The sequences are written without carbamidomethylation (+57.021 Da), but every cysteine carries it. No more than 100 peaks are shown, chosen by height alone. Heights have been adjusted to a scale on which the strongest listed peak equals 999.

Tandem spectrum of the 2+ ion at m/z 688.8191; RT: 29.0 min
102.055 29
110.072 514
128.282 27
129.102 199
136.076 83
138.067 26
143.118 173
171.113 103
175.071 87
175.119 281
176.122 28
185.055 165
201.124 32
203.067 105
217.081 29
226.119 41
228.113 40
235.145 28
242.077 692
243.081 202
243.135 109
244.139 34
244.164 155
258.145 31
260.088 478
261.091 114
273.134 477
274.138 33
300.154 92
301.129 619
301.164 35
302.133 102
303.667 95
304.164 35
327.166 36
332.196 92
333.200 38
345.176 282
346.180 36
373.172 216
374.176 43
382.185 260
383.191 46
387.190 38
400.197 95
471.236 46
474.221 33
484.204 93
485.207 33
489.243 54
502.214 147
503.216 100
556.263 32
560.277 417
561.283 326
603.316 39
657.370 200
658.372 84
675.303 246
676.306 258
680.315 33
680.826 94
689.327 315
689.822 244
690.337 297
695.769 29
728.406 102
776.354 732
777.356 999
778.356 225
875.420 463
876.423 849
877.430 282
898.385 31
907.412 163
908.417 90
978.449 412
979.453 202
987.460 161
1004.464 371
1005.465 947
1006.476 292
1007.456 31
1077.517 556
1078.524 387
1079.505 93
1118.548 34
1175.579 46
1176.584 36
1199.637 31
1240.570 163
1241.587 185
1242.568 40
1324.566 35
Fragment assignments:
- y1, 175.119
- y2, 304.164
- y4, 489.243
- y5, 560.277
- y6, 675.303
- y7, 776.354
- y8, 875.420
- y9, 1004.464
- b2, 203.067
- b3, 260.088
- b4, 373.172
- b5, 502.214
- y4-18, 471.236
- b2-18, 185.055
- b3-18, 242.077
- b5-18, 484.204
- a2, 175.071
- a4, 345.176
- a5, 474.221
- internal-SGL, 258.145
- internal-GLE, 300.154
- internal-SGLE, 387.190
- Imm-E, 102.055
- y1+i, 176.122
- b3-18+i, 243.081
- b3+i, 261.091
- a4+i, 346.180
- b4+i, 374.176
- b5-18+i, 485.207
- b5+i, 503.216
First choice: DSGLEVTDANAER [firm, 99%]
PTMs: none
Chemical formula: C54H89N17O25
Error: +1.5 ppm
Bond coverage: 10 of 12
Measured neutral mass: 1375.624 Da
Order not fixed by the main ion series: D1-S2, N10-A11

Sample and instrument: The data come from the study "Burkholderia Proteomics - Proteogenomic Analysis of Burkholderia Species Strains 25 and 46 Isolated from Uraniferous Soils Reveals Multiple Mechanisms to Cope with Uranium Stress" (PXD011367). Material from Burkholderia sp. H5.7(2011) was analysed. Recorded for this sample: strain: SRS-46; genome: SAMN08567954; material: cells; treatment: uranyl nitrate; dose: 1000 µM uranium; time: 1 day; medium: 4 M medium with 0.04% yeast extract. Digest: trypsin. Spectra from Q Exactive.